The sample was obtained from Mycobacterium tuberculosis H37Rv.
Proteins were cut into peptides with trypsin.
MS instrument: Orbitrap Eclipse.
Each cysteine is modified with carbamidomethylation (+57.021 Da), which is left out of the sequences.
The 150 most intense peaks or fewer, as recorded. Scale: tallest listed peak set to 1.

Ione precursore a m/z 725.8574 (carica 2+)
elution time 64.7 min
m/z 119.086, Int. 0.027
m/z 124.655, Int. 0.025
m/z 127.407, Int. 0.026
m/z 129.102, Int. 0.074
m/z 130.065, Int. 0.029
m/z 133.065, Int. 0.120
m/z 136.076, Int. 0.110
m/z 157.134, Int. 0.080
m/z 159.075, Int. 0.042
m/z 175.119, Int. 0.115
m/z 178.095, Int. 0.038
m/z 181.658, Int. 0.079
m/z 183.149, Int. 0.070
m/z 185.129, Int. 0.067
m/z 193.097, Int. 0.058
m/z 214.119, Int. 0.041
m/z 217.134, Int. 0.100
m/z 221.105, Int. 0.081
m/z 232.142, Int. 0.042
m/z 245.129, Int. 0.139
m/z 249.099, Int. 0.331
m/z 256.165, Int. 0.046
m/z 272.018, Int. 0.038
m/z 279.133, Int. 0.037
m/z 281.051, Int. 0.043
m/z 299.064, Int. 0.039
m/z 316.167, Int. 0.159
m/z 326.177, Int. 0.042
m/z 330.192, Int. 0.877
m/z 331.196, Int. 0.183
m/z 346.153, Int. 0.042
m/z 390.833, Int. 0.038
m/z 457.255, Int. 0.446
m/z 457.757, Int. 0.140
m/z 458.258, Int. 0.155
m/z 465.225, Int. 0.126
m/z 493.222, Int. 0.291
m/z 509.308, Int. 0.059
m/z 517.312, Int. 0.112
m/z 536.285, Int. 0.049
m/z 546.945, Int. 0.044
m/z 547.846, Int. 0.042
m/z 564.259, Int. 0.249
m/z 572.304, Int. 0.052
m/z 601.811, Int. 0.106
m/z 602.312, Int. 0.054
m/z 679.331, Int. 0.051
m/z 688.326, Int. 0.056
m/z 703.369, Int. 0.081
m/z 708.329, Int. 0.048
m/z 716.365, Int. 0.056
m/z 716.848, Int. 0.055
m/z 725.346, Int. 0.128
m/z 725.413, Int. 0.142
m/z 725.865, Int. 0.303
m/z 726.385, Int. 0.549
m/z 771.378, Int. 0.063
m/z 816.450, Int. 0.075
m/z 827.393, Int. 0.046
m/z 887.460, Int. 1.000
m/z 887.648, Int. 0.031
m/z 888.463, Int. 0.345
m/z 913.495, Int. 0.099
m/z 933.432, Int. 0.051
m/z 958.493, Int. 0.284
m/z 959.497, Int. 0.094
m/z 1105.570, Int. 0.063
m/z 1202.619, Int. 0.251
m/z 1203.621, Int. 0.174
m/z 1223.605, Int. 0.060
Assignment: [-17.0265]-QHPFAPASDTAGLR
Assignment confidence: very likely
Monoisotopic mass: 1449.7001 Da
Precursor mass error: +0.1 ppm
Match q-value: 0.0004
Source protein: Probable glycine dehydrogenase (decarboxylating) (gcvP, P9WN53)
Position in protein: 517-530
Precursor neutral mass: 1449.700 Da
Matched peaks: 175.119 y1 | 517.312 y5 | 887.460 y9 | 958.493 y10 | 1105.570 y11 | 1202.619 y12 | 601.811 y12^2 | 249.099 b2 | 346.153 b3 | 493.222 b4 | 564.259 b5 | 221.105 a2 | 465.225 a4 | 716.848 precursor-18^2 | 159.075 int. AS | 217.134 int. PF-28 | 245.129 int. PF | 316.167 int. PFA | 602.312 y12^2+i | 888.463 y9+i | 959.497 y10+i | 1203.621 y12+i